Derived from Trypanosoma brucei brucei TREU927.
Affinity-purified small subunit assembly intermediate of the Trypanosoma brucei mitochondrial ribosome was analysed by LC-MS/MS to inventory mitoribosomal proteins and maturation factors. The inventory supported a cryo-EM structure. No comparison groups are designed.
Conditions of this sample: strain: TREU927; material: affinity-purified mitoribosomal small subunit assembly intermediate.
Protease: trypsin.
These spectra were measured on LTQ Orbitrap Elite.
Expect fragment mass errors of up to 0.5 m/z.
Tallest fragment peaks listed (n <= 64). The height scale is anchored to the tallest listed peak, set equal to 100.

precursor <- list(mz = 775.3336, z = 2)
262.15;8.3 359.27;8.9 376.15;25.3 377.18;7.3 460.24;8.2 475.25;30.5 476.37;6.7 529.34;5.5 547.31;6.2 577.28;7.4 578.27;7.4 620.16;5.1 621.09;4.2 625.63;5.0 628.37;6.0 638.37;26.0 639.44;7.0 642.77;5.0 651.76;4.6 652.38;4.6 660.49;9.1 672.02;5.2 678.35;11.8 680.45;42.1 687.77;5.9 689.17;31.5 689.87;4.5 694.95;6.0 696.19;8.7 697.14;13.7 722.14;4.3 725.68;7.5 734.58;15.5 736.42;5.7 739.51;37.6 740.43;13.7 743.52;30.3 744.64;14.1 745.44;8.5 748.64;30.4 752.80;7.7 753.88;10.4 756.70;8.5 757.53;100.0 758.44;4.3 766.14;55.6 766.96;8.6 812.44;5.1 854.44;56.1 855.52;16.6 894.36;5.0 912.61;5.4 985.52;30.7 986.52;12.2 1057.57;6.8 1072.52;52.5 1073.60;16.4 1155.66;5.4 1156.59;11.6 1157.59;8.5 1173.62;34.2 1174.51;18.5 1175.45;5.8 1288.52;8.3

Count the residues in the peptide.
The peptide has 14 residues.

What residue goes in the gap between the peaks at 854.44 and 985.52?
That is a gap of 131.08, so it matches methionine (M) (residue mass 131.04).

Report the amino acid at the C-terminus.
The residue is arginine (R).

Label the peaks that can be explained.
262.15 (y2), 359.27 (b4-H2O or y3-NH3), 376.15 (y3), 377.18 (b4), 460.24 (b5-H2O), 475.25 (y4), 476.37 (y4 iso1), 547.31 (b6-H2O), 578.27 (y10-H2O(2+)), 638.37 (y5), 639.44 (y5 iso1), 678.35 (b7-H2O), 680.45 (y12-H2O(2+)), 689.17 (y12(2+)), 696.19 (b7), 739.51 (y6), 740.43 (y6 iso1), 766.14 (p-H2O(2+)), 854.44 (y7), 855.52 (y7 iso1), 894.36 (b9-H2O), 985.52 (y8), 986.52 (y8 iso1), 1057.57 (b10-H2O), 1072.52 (y9), 1073.60 (y9 iso1), 1155.66 (y10-H2O), 1156.59 (b11-H2O or y10-NH3), 1173.62 (y10), 1288.52 (b12)

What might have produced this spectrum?
ATGM[Oxidation]TSMDTYVNSR [near certain]

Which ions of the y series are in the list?
y2, y3, y4, y5, y6, y7, y8, y9, y10 and y12.

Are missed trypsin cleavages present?
None.